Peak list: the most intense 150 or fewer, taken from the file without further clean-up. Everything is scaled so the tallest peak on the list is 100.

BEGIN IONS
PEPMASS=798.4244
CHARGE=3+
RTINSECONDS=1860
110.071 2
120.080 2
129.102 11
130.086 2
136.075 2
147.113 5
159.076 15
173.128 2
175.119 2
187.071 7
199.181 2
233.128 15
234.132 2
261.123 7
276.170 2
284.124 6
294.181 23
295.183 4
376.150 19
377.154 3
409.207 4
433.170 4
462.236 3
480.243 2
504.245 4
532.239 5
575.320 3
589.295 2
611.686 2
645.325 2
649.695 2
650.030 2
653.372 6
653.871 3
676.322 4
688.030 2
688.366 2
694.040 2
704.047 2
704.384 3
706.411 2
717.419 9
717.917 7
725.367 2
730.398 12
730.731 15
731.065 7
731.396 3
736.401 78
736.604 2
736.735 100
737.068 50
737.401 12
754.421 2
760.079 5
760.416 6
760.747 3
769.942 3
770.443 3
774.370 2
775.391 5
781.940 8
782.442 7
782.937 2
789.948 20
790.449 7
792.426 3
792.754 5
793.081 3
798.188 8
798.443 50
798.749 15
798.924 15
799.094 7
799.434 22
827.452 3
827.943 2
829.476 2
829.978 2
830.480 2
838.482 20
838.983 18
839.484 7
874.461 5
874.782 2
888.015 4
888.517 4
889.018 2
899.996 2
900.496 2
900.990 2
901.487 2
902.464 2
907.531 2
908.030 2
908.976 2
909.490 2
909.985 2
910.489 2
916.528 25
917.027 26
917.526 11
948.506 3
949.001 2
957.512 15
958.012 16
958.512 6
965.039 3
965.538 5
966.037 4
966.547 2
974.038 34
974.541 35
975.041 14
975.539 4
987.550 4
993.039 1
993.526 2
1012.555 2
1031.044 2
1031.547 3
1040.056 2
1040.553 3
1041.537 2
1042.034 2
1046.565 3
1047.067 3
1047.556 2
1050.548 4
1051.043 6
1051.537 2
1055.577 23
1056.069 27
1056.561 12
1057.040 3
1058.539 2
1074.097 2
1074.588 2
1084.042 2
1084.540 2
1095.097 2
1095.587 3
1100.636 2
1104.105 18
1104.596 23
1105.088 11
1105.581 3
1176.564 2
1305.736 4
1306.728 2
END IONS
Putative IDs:
1) DAPYDGVLEKPLRITGMKDFK (confidence 0.99)
Modified residues: none; Precursor error: +2.2 ppm; Cleavages seen: 15 of 20; Protein: beta-galactosidase (Amuc_0824, B2UQC2); Position in protein: 334-354; Measured neutral mass: 2392.251 Da; Order not fixed by the main ion series: P11-L12, R13-T15, G16-K18
Peak labels: 120.080 (F immonium); 129.102 (y1-H2O); 130.086 (y1-NH3); 136.075 (Y immonium); 147.113 (y1); 159.076 (a2); 187.071 (b2); 233.128 (internal PY-CO); 234.132 (internal PY-CO 13C); 261.123 (internal PY); 276.170 (y2-H2O); 284.124 (b3); 294.181 (y2); 295.183 (y2 13C); 376.150 (internal PYD); 377.154 (internal PYD 13C); 409.207 (y3); 433.170 (internal PYDG); 532.239 (internal PYDGV); 645.325 (internal PYDGVL); 653.372 (y11++); 653.871 (y11++ 13C); 704.047 (y18+++); 704.384 (y18+++ 13C); 717.419 (y12++); 717.917 (y12++ 13C); 725.367 (y6); 736.401 (y19+++); 736.735 (y19+++ 13C); 737.068 (y19+++ 13C2); 737.401 (y19+++ 13C3); 760.079 (y20+++); 760.416 (y20+++ 13C); 760.747 (y20+++ 13C2); 781.940 (y13++); 782.442 (y13++ 13C); 792.426 (parent-H2O+++); 792.754 (parent-NH3+++); 793.081 (parent-NH3+++ 13C); 829.476 (y14-H2O++); 829.978 (y14-H2O++ 13C); 830.480 (y14-H2O++ 13C2); 838.482 (y14++); 838.983 (y14++ 13C); 839.484 (y14++ 13C2); 888.015 (y15++); 888.517 (y15++ 13C); 889.018 (y15++ 13C2); 907.531 (y16-H2O++); 908.030 (y16-H2O++ 13C); 916.528 (y16++); 917.027 (y16++ 13C); 917.526 (y16++ 13C2); 965.039 (y17-H2O++); 965.538 (y17-NH3++); 966.037 (y17-NH3++ 13C); 966.547 (y17-NH3++ 13C2); 974.038 (y17++); 974.541 (y17++ 13C); 975.041 (y17++ 13C2); 975.539 (y17++ 13C3); 993.039 (b18++); 1041.537 (b19-H2O++); 1042.034 (b19-H2O++ 13C); 1046.565 (y18-H2O++); 1047.067 (y18-H2O++ 13C); 1050.548 (b19++); 1051.043 (b19++ 13C); 1051.537 (b19++ 13C2); 1055.577 (y18++); 1095.097 (y19-H2O++); 1095.587 (y9); 1104.105 (y19++); 1305.736 (y11); 1306.728 (y11 13C)

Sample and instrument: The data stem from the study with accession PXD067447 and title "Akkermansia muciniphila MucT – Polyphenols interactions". Sample from Akkermansia muciniphila ATCC BAA-835. Experimental condition: strain: MucT (ATCC BAA-835); material: cells; medium: basal medium; treatment: vehicle control; time: 21 h. Protease used: trypsin. Setup: Orbitrap Exploris 480, HCD.